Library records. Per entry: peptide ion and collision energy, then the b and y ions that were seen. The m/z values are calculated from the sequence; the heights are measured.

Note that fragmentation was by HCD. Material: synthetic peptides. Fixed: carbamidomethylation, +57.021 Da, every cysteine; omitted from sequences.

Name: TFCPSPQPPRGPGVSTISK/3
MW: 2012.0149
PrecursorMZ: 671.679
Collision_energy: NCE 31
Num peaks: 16
147.1128 5 y1
234.1448 14 y2
249.1234 23 b2
347.2289 2 y3
409.1540 11 b3
448.2766 1 y4
535.3086 3 y5
549.8170 1 y11²⁺
598.3433 29 y12²⁺
662.3726 3 y13²⁺
710.8990 49 y14²⁺
754.4150 19 y15²⁺
802.9414 100 y16²⁺
882.9567 28 y17²⁺
1195.6793 18 y12
1420.7906 3 y14

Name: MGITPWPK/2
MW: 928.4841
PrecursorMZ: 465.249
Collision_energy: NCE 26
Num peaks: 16
147.1128 3 y1
189.0692 23 b2
244.1656 19 y2
264.1525 1 y4²⁺
302.1533 12 b3
314.6763 1 y5²⁺
371.2183 3 y6²⁺
403.2010 8 b4
430.2449 5 y3
500.2537 1 b5
527.2977 40 y4
628.3453 52 y5
686.3331 2 b6
741.4294 20 y6
783.3858 1 b7
798.4509 100 y7

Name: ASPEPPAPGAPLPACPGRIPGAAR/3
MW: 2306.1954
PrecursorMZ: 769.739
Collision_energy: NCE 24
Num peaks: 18
159.0764 2 b2
175.1190 1 y1
256.1292 3 b3
385.1718 17 b4
482.2245 6 b5
579.2773 1 b6
611.8273 2 y12²⁺
650.3144 14 b7
716.8957 11 y14²⁺
752.4143 2 y15²⁺
780.9250 3 y16²⁺
829.4514 70 y17²⁺
864.9700 4 y18²⁺
875.4258 2 b10
913.4963 43 y19²⁺
962.0227 100 y20²⁺
1026.5441 5 y21²⁺
1075.0704 4 y22²⁺